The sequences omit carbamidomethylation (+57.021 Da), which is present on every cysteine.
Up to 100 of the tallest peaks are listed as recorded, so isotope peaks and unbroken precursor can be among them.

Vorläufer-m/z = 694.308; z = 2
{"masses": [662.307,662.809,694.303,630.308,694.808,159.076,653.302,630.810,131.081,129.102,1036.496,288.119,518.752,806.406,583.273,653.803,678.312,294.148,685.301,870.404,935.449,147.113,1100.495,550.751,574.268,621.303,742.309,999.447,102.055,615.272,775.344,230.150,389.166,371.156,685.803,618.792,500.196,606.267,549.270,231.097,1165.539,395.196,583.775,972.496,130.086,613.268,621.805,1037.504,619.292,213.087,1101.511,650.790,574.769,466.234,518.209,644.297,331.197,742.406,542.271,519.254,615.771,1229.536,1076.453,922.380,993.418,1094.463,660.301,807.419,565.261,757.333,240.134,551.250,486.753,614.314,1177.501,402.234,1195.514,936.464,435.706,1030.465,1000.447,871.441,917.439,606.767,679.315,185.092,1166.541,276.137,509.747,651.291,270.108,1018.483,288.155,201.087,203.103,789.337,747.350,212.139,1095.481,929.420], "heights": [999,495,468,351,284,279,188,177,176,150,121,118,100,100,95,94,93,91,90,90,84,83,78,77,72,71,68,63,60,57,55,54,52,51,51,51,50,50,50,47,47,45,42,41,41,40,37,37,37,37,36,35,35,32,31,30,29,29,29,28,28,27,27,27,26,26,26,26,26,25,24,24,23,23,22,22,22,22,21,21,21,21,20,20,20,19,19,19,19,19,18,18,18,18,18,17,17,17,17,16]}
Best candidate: SAETEKEM[Oxidation]ATM[Oxidation]K, 0.99
Elemental formula: C54H94N14O24S2
Backbone bonds with an ion: 11 of 11
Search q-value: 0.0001
Neutral mass: 1386.601 Da
Peaks accounted for: p-CH4SO^2+ 662.307, p-CH4SO^2+ M+1 662.809, p^2+ 694.303, p^2+ M+1 694.808, b(2) 159.076, a(2) 131.081, y(1)-H2O 129.102, y(9)-CH4SO 1036.496, b(3) 288.119, y(9)-CH4SO^2+ 518.752, y(7)-CH4SO 806.406, y(10)-CH4SO^2+ 583.273, y(6)-CH4SO 678.312, y(2) 294.148, p-H2O^2+ 685.301, y(7) 870.404, y(8)-CH4SO 935.449, y(1) 147.113, y(9) 1100.495, y(9)^2+ 550.751, y(6) 742.309, y(8) 999.447, imm. E 102.055, y(10)^2+ 615.272, b(7) 775.344, y(2)-CH4SO 230.150, b(4) 389.166, b(4)-H2O 371.156, p-H2O^2+ M+1 685.803, y(11)-CH4SO^2+ 618.792, b(5)-H2O 500.196, y(10)-H2O^2+ 606.267, y(5)-CH4SO 549.270, y(10)-CH4SO 1165.539, y(3) 395.196, y(10)-CH4SO^2+ M+1 583.775, y(1)-NH3 130.086, y(5) 613.268, y(9)-CH4SO M+1 1037.504, y(11)-CH4SO^2+ M+1 619.292, y(11)^2+ 650.790, y(4) 466.234, b(5) 518.209, y(3)-CH4SO 331.197, y(9)-CH4SO^2+ M+1 519.254, y(10)^2+ M+1 615.771, y(10) 1229.536, b(10)-H2O 1076.453, b(8) 922.380, b(9) 993.418, b(10) 1094.463, b(7)-H2O 757.333, y(9)^2+ M+1 551.250, b(11)-CH4SO 1177.501, y(4)-CH4SO 402.234, y(7)^2+ 435.706, b(10)-CH4SO 1030.465, y(8) M+1 1000.447, y(10)-H2O^2+ M+1 606.767, y(6)-CH4SO M+1 679.315, y(10)-CH4SO M+1 1166.541, y(2)-H2O 276.137, y(11)^2+ M+1 651.291, b(3)-H2O 270.108, a(7) 747.350, b(9)-CH4SO 929.420

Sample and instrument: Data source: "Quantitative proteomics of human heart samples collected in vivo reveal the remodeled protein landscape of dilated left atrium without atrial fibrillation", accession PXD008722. The sample material stems from Homo sapiens. Experimental condition: material: right atrium biopsy; clinical group: mitral valve regurgitation; fraction: 6. Digested with trypsin. Peptides were fragmented with HCD and the spectra were recorded on Q Exactive.